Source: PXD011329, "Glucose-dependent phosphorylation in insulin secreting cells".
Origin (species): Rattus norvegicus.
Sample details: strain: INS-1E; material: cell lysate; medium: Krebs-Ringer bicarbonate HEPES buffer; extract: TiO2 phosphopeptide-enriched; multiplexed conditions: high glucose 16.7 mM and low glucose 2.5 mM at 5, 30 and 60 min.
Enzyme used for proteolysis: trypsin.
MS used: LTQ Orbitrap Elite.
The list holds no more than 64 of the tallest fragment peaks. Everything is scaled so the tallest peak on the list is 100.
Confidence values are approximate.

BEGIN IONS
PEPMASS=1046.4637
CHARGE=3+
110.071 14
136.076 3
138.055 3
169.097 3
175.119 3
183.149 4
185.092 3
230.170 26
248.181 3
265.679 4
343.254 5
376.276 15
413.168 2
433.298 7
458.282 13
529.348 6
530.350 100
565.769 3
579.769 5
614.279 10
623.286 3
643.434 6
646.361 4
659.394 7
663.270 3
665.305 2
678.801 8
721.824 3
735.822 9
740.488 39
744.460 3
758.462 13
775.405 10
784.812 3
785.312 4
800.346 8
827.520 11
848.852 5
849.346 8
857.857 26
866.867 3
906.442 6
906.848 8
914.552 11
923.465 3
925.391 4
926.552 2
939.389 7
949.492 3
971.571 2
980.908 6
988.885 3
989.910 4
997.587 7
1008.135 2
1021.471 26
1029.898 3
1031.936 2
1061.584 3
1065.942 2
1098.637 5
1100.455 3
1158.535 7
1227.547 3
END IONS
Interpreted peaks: y1 376.276, y2 433.298, y3 530.350, y3++ 265.679, y4 643.434, y5 740.488, y6 827.520, y7 914.552, y8 1061.584, b1 343.254, b2 458.282, b4 646.361, b5 775.405, b6 906.442, b7 1021.471, b8 1158.535, b8++ 579.769, b9++ 663.270, b11++ 784.812, b13++ 906.848, y8-CH4SO 997.587, y9-CH4SO 1098.637, b9-H3PO4 1227.547, b9-H3PO4++ 614.279, b10-H3PO4++ 678.801, b11-H3PO4++ 735.822, b12-H3PO4++ 800.346, b13-H3PO4++ 857.857, b14-H3PO4++ 939.389, b15-H3PO4++ 989.910, b15-H2O++ 1029.898, int SP 185.092, H immonium 110.071, Y immonium 136.076, intact tag 230.170, b11++ isotope 785.312
Putative peptide: (+229.16)-LDSTEMDHS(+79.97)ENEDYTM(+15.99)SSPLPGK(+229.16)
ID confidence: 0.99
Formula: C122[13C]8H204N29[15N]2O52PS2
Calculated monoisotopic mass: 3136.3660 Da
Precursor mass error: +1.1 ppm
Matched intensity: 80%
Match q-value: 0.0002
Source protein: Sister chromatid cohesion protein PDS5 homolog B (Pds5b, Q6TRW4)